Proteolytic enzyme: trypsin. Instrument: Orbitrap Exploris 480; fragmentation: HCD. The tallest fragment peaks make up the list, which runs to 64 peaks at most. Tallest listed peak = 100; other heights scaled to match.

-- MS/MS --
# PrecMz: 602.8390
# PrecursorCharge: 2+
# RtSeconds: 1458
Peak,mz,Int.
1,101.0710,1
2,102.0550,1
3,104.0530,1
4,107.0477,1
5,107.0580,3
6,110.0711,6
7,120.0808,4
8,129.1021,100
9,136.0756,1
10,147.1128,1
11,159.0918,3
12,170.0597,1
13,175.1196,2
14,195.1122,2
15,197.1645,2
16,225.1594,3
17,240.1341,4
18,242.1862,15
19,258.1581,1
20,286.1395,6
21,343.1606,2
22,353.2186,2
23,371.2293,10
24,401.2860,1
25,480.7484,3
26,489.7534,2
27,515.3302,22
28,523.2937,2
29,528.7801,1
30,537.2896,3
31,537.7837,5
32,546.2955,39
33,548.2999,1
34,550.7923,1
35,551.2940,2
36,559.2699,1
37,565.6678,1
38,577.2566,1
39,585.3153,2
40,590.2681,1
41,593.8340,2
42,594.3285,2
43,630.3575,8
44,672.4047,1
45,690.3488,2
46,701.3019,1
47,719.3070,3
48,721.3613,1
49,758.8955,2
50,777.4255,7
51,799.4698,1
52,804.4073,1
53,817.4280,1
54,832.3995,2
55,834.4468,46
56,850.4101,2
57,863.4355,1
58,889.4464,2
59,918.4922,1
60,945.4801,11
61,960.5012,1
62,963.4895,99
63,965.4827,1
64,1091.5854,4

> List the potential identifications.
  LKEGFDNRLL	99%

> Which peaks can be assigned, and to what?
102.0550 = immonium E | 120.0808 = immonium F | 225.1594 = b2-NH3 | 242.1862 = b2 | 353.2186 = b3-H2O | 371.2293 = b3 | 401.2860 = y3 | 480.7484 = b8++ | 515.3302 = y4 | 528.7801 = b9-NH3++ | 537.2896 = b9++ | 537.7837 = y9-NH3++ | 546.2955 = y9++ | 593.8340 = parent-H2O++ | 594.3285 = parent-NH3++ | 630.3575 = y5 | 690.3488 = b6 | 777.4255 = y6 | 817.4280 = y7-NH3 | 834.4468 = y7 | 945.4801 = y8-H2O | 963.4895 = y8 | 1091.5854 = y9

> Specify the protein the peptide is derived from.
Glycosyl transferase family 8 (Amuc_0753, B2UQ54), residues 319 to 328.

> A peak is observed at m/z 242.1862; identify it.
At m/z 242.1862 the ion is b2, which denotes the first 2 residues (LK), charge 1+.